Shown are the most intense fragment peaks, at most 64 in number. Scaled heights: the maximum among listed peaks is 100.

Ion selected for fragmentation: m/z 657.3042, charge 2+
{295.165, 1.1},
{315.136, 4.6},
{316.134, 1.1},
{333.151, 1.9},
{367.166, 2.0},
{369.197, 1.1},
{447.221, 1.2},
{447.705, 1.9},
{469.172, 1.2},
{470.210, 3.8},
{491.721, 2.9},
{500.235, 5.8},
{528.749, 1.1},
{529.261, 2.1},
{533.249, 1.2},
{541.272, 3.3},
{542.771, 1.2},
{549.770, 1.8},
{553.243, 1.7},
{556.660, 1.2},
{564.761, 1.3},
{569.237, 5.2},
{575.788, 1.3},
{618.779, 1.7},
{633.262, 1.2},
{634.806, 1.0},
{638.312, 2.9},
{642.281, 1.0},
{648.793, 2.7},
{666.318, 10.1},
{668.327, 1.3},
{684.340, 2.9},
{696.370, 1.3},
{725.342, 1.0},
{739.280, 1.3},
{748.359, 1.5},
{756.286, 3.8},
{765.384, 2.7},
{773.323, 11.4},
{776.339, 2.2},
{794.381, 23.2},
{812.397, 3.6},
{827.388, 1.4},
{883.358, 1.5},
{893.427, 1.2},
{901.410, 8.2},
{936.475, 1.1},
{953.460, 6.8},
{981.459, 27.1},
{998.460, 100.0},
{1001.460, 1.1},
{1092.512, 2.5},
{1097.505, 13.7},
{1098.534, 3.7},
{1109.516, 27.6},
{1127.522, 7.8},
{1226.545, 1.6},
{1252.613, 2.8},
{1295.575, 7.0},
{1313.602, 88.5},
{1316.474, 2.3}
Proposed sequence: SEVPKDSTHQW
Estimated confidence: almost certain
Theoretical neutral mass: 1312.6048 Da; Precursor error: -8.3 ppm; Intensity explained: 74%; Observed mass: 1312.594 Da; Order not fixed by the main ion series: D6-T8
What each peak is:
316.134 y2-NH3
333.151 y2
367.166 internal-THQ
470.210 y3
529.261 internal-PKDST
553.243 y4-H2O
638.312 b6-H2O
648.793 prec-NH3++
666.318 internal-PKDSTH
725.342 b7-H2O
756.286 y6-NH3
773.323 y6
827.388 b8-NH3
901.410 y7
953.460 a9
981.459 b9
998.460 y8
1092.512 b10-NH3
1097.505 y9
1109.516 b10
1226.545 y10
1313.602 prec

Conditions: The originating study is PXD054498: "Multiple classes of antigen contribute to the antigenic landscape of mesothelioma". Taxon: Homo sapiens. Sample details: material: pleural effusion cells; clinical group: epithelioid malignant pleural mesothelioma; extract: HLA class I peptides (W6/32 immunoprecipitation). The peptides were measured without protease digestion. Data were collected on Bruker Daltonics timsTOF series.